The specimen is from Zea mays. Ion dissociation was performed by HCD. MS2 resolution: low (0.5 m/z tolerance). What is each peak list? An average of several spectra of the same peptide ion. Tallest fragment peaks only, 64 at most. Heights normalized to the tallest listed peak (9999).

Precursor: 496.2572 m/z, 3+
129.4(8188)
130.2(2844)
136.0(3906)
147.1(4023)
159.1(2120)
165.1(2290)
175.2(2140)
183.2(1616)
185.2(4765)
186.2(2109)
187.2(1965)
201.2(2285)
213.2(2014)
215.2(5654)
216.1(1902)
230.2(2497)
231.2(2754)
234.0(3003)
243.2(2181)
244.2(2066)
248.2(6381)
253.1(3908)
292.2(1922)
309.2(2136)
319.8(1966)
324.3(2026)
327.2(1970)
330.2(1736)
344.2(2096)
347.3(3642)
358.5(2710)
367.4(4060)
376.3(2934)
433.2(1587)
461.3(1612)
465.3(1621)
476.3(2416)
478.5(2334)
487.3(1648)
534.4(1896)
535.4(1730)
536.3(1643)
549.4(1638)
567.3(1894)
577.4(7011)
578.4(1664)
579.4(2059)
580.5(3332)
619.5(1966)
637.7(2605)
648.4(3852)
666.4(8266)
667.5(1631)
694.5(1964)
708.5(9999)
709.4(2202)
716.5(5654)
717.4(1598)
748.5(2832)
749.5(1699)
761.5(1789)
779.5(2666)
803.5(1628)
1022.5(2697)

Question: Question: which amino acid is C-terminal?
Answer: K (lysine).

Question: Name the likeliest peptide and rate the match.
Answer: VLDHNSIMTEVTK
Certainty: very high, 99%

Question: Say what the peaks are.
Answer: 708.5 -> y6 | 666.4 -> b6 | 577.4 -> y5 | 248.2 -> y2 | 185.2 -> a2 | 147.1 -> y1 | 648.4 -> b6-H2O | 347.3 -> y3 | 580.5 -> y10 2+ | 231.2 -> y2-NH3 | 1022.5 -> y9 | 779.5 -> b7 | 230.2 -> y2-H2O | 476.3 -> y4 | 709.4 -> y6 iso1 | 579.4 -> b5 | 213.2 -> b2 | 694.5 -> y12 2+ | 330.2 -> y3-NH3 | 578.4 -> y5 iso1 | 667.5 -> b6 iso1 | 803.5 -> y7-H2O | 465.3 -> b4

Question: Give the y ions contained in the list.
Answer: y1, y2, y3, y4, y5, y6, y9, y10 and y12.

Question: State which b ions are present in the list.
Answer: b2, b4, b5, b6 and b7.

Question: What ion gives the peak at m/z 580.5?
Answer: The m/z 580.5 peak is y10 2+, meaning the last 10 residues (HNSIMTEVTK), charge 2+.